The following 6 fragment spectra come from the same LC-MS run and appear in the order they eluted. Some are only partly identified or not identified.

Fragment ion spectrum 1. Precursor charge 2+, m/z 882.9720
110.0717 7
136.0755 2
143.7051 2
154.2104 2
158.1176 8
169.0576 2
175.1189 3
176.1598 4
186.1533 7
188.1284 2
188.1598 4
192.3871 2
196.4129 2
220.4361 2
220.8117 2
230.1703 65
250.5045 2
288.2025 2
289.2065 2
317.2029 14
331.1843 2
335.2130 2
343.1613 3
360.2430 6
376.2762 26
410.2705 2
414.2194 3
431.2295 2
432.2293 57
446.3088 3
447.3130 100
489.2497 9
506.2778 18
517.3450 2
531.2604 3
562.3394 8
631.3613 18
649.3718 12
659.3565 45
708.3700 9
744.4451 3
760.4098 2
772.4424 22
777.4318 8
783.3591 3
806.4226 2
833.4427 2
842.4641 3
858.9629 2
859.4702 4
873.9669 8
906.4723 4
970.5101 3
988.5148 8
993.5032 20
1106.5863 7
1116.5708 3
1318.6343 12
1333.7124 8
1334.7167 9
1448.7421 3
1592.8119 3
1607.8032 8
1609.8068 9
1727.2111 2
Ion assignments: 376.2762 is y1 +K[TMT6plex] | 447.3130 is y2 +A | 562.3394 is y3 +D | 649.3718 is y4 +S | 777.4318 is y5 +Q | 906.4723 is y6 +E | 993.5032 is y7 +S | 1106.5863 is y8 +I | 1333.7124 is y10 +GK[Acetyl] | 1448.7421 is y11 +D | 317.2029 is b1 +[TMT6plex]-S | 432.2293 is b2 +D | 489.2497 is b3 +G | 659.3565 is b4 +K[Acetyl] | 772.4424 is b5 +I | 859.4702 is b6 +S | 988.5148 is b7 +E | 1116.5708 is b8 +Q | 1318.6343 is b10 +SD | 631.3613 is y4-18 | 760.4098 is y5-17 | 414.2194 is b2-18 | 970.5101 is b7-18 | 289.2065 is a1 | 744.4451 is a5 | 873.9669 is p-18(2+) | 343.1613 is DGK[Acetyl] internal | 230.1703 is cleaved tag | 1334.7167 is y10 isotope
Peptide candidates:
- [TMT6plex]-SDGK[Acetyl]ISEQSDAK[TMT6plex] (probable)

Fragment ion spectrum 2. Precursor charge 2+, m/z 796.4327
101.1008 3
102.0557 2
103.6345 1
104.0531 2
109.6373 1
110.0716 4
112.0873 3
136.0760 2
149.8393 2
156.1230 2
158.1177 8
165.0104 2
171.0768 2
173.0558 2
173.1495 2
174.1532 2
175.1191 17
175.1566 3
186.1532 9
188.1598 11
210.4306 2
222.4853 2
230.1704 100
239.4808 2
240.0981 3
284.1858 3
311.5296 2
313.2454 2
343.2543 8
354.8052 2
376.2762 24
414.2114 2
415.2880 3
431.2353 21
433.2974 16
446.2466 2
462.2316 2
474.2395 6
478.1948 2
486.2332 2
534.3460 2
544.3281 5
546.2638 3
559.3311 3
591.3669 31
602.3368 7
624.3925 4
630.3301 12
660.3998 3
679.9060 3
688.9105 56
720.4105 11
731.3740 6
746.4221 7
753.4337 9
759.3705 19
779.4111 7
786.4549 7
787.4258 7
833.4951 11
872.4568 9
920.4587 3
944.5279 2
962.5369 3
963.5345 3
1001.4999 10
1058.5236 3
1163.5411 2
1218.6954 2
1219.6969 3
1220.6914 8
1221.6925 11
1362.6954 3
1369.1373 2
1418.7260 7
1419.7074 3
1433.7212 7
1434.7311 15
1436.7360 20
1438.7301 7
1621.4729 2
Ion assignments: 376.2762 is y1 +K[TMT6plex] | 433.2974 is y2 +G | 534.3460 is y3 +T | 591.3669 is y4 +G | 720.4105 is y5 +E | 833.4951 is y6 +L | 962.5369 is y7 +E | 630.3301 is b3 +[TMT6plex]-DGK[Succinyl] | 759.3705 is b4 +E | 872.4568 is b5 +L | 1001.4999 is b6 +E | 1058.5236 is b7 +G | 415.2880 is y2-18 | 944.5279 is y7-18 | 602.3368 is a3 | 731.3740 is a4 | 787.4258 is p-18(2+) | 102.0557 is Imm-E | 230.1704 is cleaved tag | 963.5345 is y7 isotope
Peptide candidates:
- [TMT6plex]-DGK[Succinyl]ELEGTGK[TMT6plex] (probable)

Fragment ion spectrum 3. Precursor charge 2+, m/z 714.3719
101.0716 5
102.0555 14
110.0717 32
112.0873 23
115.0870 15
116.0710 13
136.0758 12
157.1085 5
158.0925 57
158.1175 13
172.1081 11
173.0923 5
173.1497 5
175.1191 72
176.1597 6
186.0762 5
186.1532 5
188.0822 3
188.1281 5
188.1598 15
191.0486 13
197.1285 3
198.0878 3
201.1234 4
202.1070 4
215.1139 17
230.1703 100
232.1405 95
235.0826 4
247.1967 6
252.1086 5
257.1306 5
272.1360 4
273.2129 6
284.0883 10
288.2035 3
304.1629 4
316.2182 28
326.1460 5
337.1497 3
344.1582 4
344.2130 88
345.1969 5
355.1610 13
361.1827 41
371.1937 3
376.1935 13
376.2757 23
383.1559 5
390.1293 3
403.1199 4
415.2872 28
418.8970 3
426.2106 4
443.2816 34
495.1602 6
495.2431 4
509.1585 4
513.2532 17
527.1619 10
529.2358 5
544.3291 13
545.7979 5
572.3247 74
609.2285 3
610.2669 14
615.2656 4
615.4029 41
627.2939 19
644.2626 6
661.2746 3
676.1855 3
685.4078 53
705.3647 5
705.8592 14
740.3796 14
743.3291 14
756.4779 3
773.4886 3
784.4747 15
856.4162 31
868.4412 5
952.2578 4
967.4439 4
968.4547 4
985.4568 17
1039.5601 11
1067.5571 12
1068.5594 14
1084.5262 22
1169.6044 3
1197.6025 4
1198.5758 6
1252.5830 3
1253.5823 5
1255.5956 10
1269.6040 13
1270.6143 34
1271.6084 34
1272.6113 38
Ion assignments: 175.1191 is y1 +R | 232.1405 is y2 +G | 361.1827 is y3 +E | 529.2358 is y5 +GE[Dehydrated] | 644.2626 is y6 +D | 743.3291 is y7 +V | 856.4162 is y8 +L | 985.4568 is y9 +E | 1084.5262 is y10 +V | 344.2130 is b1 +[TMT6plex]-N | 443.2816 is b2 +V | 572.3247 is b3 +E | 685.4078 is b4 +L | 784.4747 is b5 +V | 1067.5571 is b8 +DGE[Dehydrated] | 157.1085 is y1-18 | 158.0925 is y1-17 | 215.1139 is y2-17 | 344.1582 is y3-17 | 967.4439 is y9-18 | 316.2182 is a1 | 415.2872 is a2 | 544.3291 is a3 | 756.4779 is a5 | 1039.5601 is a8 | 705.3647 is p-18(2+) | 705.8592 is p-17(2+) | 284.0883 is DGE[Dehydrated] internal | 383.1559 is VDGE[Dehydrated] internal | 102.0555 is Imm-E | 112.0873 is Imm-R-17 | 230.1703 is cleaved tag | 968.4547 is y9-18 isotope | 1068.5594 is b8 isotope
Peptide candidates:
- [TMT6plex]-NVELVDGE[Dehydrated]EGR (possible)
- [TMT6plex]-NVELVD[Dehydrated]GEEGR (possible)

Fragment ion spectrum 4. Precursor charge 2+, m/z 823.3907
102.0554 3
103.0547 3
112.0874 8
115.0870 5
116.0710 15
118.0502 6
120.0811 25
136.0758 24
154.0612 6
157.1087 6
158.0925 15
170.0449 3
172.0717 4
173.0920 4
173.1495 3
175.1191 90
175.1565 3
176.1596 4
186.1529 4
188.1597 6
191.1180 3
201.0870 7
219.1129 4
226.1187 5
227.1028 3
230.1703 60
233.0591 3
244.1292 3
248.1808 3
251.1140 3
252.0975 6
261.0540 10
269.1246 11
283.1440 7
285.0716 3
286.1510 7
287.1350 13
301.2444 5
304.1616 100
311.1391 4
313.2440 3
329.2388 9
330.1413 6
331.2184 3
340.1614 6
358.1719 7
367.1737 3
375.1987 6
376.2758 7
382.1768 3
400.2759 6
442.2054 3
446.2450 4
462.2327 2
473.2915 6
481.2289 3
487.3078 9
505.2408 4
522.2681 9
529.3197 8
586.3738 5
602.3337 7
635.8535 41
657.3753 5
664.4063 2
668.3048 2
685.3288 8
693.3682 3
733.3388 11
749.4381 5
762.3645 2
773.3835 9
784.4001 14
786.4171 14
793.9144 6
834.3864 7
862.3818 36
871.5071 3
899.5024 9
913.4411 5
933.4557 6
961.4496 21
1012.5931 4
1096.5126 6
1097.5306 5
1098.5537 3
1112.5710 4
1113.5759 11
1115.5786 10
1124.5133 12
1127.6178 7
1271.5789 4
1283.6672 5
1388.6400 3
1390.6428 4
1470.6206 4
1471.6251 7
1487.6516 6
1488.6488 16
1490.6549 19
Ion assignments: 175.1191 is y1 +R | 304.1616 is y2 +E | 375.1987 is y3 +A | 522.2681 is y4 +F | 685.3288 is y5 +Y | 784.4001 is y6 +V | 913.4411 is y7 +E | 733.3388 is b3 +[TMT6plex]-C[Carbamidomethyl]DK[Succinyl] | 862.3818 is b4 +E | 961.4496 is b5 +V | 481.2289 is b5(2+) | 1124.5133 is b6 +Y | 1271.5789 is b7 +F | 157.1087 is y1-18 | 158.0925 is y1-17 | 286.1510 is y2-18 | 287.1350 is y2-17 | 358.1719 is y3-17 | 505.2408 is y4-17 | 668.3048 is y5-17 | 834.3864 is a4 | 933.4557 is a5 | 1096.5126 is a6 | 173.0920 is AE-28 internal | 191.1180 is FA-28 internal | 201.0870 is AE internal | 219.1129 is FA internal | 283.1440 is YF-28 internal | 311.1391 is YF internal | 382.1768 is YFA internal | 102.0554 is Imm-E | 112.0874 is Imm-R-17 | 120.0811 is Imm-F | 136.0758 is Imm-Y | 230.1703 is cleaved tag
Peptide candidates:
- [TMT6plex]-C[Carbamidomethyl]DK[Succinyl]EVYFAER (probable)

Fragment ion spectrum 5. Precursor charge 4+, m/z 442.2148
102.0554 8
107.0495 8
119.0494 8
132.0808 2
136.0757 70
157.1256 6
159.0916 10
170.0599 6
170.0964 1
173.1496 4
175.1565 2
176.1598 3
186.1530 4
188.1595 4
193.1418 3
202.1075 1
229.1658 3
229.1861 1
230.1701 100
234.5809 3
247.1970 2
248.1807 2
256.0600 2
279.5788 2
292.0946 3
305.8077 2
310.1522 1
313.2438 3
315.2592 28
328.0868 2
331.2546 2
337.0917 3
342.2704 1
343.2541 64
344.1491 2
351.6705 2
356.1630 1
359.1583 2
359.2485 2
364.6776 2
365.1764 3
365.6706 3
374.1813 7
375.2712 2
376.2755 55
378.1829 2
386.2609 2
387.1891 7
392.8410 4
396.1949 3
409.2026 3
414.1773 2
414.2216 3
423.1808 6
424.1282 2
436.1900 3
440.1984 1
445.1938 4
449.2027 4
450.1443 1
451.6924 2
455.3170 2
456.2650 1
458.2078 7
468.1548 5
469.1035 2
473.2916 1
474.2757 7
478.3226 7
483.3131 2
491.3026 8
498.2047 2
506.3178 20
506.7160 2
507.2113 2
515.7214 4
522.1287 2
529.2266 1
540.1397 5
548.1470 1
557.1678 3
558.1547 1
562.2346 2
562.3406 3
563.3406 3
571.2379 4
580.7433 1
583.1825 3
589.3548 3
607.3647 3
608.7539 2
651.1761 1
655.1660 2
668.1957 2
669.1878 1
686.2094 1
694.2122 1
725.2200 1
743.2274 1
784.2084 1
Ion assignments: 376.2755 is y1 +K[TMT6plex] | 491.3026 is y2 +D | 562.3406 is y3 +A | 458.2078 is y5(2+) +WE[Cation:Ca] | 515.7214 is y6(2+) +D | 343.2541 is b1 +[TMT6plex]-L | 506.3178 is b2 +Y | 607.3647 is b3 +T | 359.2485 is y1-17 | 473.2916 is y2-18 | 474.2757 is y2-17 | 356.1630 is y4-18(2+) | 449.2027 is y5-18(2+) | 506.7160 is y6-18(2+) | 507.2113 is y6-17(2+) | 571.2379 is y7-18(2+) | 589.3548 is b3-18 | 315.2592 is a1 | 478.3226 is a2 | 469.1035 is DWE[Cation:Ca] internal | 540.1397 is DWE[Cation:Ca]A internal | 102.0554 is Imm-E | 136.0757 is Imm-Y | 159.0916 is Imm-W | 230.1701 is cleaved tag
Peptide candidates:
- [TMT6plex]-LYTEDWEADK[TMT6plex] with a calcium ion in place of two protons (+37.947 Da) (unlocalised) (probable)

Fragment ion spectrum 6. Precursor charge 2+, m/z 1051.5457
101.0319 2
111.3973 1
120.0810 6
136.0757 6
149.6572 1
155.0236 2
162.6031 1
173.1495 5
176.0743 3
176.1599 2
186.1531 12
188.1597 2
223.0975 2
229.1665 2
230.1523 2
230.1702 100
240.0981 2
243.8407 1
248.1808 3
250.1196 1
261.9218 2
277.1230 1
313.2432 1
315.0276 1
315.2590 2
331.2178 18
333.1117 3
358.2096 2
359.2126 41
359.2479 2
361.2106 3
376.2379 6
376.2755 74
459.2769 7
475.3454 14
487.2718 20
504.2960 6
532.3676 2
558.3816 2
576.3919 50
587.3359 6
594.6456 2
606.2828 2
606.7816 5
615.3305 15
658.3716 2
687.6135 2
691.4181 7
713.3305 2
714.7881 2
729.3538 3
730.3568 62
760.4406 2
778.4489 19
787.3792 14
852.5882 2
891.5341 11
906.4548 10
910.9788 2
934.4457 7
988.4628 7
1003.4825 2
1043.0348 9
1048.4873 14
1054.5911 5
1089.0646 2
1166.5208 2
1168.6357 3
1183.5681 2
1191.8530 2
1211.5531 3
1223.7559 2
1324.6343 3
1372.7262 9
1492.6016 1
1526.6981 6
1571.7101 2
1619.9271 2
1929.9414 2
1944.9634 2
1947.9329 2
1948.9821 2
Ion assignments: 376.2755 is y1 +K[TMT6plex] | 475.3454 is y2 +V | 576.3919 is y3 +T | 691.4181 is y4 +D | 778.4489 is y5 +S | 891.5341 is y6 +L | 1054.5911 is y7 +Y | 1168.6357 is y8 +N | 1372.7262 is y10 +GF | 359.2126 is b1 +[TMT6plex]-E | 487.2718 is b2 +Q | 615.3305 is b3 +Q | 730.3568 is b4 +N[Deamidated] | 787.3792 is b5 +G | 934.4457 is b6 +F | 1048.4873 is b7 +N | 1211.5531 is b8 +Y | 1324.6343 is b9 +L | 1526.6981 is b11 +SD | 359.2479 is y1-17 | 558.3816 is y3-18 | 760.4406 is y5-18 | 713.3305 is b4-17 | 331.2178 is a1 | 459.2769 is a2 | 587.3359 is a3 | 906.4548 is a6 | 1043.0348 is p-17(2+) | 120.0810 is Imm-F | 136.0757 is Imm-Y | 230.1702 is cleaved tag
Peptide candidates:
- [TMT6plex]-EQQN[Deamidated]GFNYLSDTVK[TMT6plex] (confident)

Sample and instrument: Sample organism: Mus musculus. Recorded for this sample: strain: C57BL/6 background; material: tibialis anterior muscle; health: mixed: healthy and Duchenne muscular dystrophy models; time: 80 weeks of age; multiplexed genotypes: wild type, mdx, mdx52 (3 mice each); fraction: IEF fraction 16. Peptides were generated by digestion with trypsin. The fragmentation method was HCD, and the measurements were made on Q Exactive.